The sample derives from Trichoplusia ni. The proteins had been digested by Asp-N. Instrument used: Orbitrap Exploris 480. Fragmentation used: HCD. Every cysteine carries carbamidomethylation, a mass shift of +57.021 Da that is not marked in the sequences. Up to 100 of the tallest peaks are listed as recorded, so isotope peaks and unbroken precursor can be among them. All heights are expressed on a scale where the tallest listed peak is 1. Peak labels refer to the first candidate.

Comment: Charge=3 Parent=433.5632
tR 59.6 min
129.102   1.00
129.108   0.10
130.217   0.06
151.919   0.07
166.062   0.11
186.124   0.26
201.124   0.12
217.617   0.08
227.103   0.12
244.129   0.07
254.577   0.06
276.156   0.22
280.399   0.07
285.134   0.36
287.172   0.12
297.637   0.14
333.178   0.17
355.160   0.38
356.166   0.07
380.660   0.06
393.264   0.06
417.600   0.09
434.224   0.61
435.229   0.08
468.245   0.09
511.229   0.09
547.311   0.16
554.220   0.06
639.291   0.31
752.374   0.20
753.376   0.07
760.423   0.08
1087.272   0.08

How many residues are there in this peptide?
Its length is 11 residues.

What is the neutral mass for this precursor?
With 1.00728 as the proton mass, (m/z − 1.00728) × 3 = 1297.668 Da.

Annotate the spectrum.
276.156,y2 +KE
333.178,y3 +G
217.617,y4 2+ +T
547.311,y5 +I
285.134,b2 +FH
511.229,b4 +PE
639.291,b5 +Q
752.374,b6 +L
287.172,internal-TGK
355.160,internal-PEQ
468.245,internal-PEQL
356.166,internal-PEQ M+1
753.376,b6 M+1

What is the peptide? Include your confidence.
FHPEQLITGKE - firm, 99%

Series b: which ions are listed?
b2, b4, b5 and b6.

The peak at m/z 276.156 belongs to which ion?
It is y2 at m/z 276.156: the last 2 residues (KE), charge 1+.

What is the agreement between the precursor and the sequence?
Taking 433.5628 as the calculated m/z, the error equals +0.9 ppm.

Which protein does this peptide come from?
Tubulin alpha chain (LOC113497986, A0A2H4WW89), residues 87 to 97; it is shared, with other genes numbering 2.